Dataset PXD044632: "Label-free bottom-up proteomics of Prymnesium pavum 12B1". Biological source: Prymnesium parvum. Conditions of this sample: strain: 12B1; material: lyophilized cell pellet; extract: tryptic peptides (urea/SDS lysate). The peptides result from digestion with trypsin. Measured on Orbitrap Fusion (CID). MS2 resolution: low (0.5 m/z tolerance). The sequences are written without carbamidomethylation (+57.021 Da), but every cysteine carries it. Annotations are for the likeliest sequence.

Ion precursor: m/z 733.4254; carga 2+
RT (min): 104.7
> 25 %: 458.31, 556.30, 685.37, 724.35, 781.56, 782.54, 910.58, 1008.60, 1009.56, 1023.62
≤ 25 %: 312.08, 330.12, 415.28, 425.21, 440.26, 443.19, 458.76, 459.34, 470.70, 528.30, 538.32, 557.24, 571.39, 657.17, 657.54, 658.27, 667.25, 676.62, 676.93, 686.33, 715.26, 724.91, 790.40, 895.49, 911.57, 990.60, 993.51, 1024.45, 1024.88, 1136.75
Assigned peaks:
m/z 458.31: y4
m/z 571.39: y5 +I
m/z 781.56: y7 +PL
m/z 910.58: y8 +E
m/z 1023.62: y9 +L
m/z 1136.75: y10 +I
m/z 330.12: b3 +EAE
m/z 443.19: b4 +I
m/z 556.30: b5 +L
m/z 685.37: b6 +E
m/z 895.49: b8 +PL
m/z 1008.60: b9 +I
m/z 440.26: y4-18
m/z 312.08: b3-18
m/z 425.21: b4-18
m/z 538.32: b5-18
m/z 667.25: b6-18
m/z 990.60: b9-18
m/z 415.28: a4
m/z 528.30: a5
m/z 724.35: parent-18^2
m/z 557.24: b5+i
m/z 686.33: b6+i
m/z 782.54: y7+i
m/z 911.57: y8+i
m/z 1009.56: b9+i
m/z 1024.45: y9+i
Peptide: EAEILEPLIPTIK 0.99
Molecular formula: C68H116N14O21 | Theoretical neutral mass: 1464.8439 Da | Precursor mass error: -5.2 ppm | Intensity explained: 86% | Species: Prymnesium parvum | Measured neutral mass: 1464.836 Da